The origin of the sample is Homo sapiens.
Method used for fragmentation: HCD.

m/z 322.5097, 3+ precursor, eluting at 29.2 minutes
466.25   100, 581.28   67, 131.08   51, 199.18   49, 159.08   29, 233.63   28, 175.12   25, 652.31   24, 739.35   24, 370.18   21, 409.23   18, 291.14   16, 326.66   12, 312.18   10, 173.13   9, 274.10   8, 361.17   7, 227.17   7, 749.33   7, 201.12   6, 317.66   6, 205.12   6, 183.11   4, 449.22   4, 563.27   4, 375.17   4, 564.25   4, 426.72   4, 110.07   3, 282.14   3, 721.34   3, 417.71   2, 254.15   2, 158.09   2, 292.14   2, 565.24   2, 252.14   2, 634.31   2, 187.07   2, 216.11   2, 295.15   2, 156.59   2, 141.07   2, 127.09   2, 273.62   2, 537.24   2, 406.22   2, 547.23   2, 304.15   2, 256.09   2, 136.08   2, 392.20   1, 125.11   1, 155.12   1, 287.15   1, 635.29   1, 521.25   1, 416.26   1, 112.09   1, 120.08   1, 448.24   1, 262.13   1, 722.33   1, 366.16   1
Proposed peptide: LLSADGPHR
Conf.: 99%
Modifications: none | Calculated mass: 964.5090 Da | Precursor mass error: -1.8 ppm | Share of listed intensity explained: 93% | Source protein: Ethanolamine-phosphate phospho-lyase (ETNPPL, Q8TBG4) | Residues: 398-406 | Order taken from the database: none
Annotated peaks:
ion	m/z
y1	175.12
y2	312.18
y2^2	156.59
y3	409.23
y3^2	205.12
y4	466.25
y4^2	233.63
y5	581.28
y5^2	291.14
y6	652.31
y6^2	326.66
y7	739.35
y7^2	370.18
y8^2	426.72
b2	227.17
y1-NH3	158.09
y2-NH3	295.15
y3-NH3	392.20
y4-H2O	448.24
y4-NH3	449.22
y5-H2O	563.27
y5-NH3	564.25
y5-H2O^2	282.14
y6-H2O	634.31
y6-NH3	635.29
y6-H2O^2	317.66
y7-H2O	721.34
y7-NH3	722.33
y7-H2O^2	361.17
y8-H2O^2	417.71
a2	199.18
int SA-CO	131.08
int SA-H2O	141.07
int SA	159.08
int LS-CO	173.13
int LS-H2O	183.11
int AD	187.07
int LS	201.12
int SAD-H2O	256.09
int SAD	274.10
int GPH	292.14
imm(H)	110.07
imm(R-NH3)	112.09